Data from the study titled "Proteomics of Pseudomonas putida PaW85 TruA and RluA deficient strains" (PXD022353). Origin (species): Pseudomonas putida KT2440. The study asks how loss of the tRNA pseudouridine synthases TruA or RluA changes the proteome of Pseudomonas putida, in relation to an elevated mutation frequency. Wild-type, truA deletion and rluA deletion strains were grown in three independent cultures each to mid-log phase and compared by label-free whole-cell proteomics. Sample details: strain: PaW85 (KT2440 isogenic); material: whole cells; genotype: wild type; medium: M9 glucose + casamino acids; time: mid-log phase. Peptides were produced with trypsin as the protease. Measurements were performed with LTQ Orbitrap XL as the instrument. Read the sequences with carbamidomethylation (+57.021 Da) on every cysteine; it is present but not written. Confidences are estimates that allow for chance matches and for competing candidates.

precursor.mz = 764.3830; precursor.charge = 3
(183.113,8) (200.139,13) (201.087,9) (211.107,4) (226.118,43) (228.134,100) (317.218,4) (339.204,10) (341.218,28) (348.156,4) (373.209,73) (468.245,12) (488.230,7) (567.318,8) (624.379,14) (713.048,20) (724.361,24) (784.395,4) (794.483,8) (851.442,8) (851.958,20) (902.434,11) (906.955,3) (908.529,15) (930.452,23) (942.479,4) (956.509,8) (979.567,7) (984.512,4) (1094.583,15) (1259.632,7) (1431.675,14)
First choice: INLFAEATGDFQFIHVDPEK [fairly confident]
Mods: none
Molecular formula: C106H155N25O32
Monoisotopic mass: 2290.1270 Da
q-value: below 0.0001
Taxon: Pseudomonas putida
Measured neutral mass: 2290.127 Da
Fragment annotation:
  228.134 b2
  373.209 y3
  341.218 b3
  724.361 y6
  1094.583 y9-H2O
  1431.675 y12
  200.139 a2
  902.434 y16^2
  201.087 int(AE)
  1259.632 y10
  488.230 y4
  984.512 y8
  348.156 int(FAE)
  211.107 b2-NH3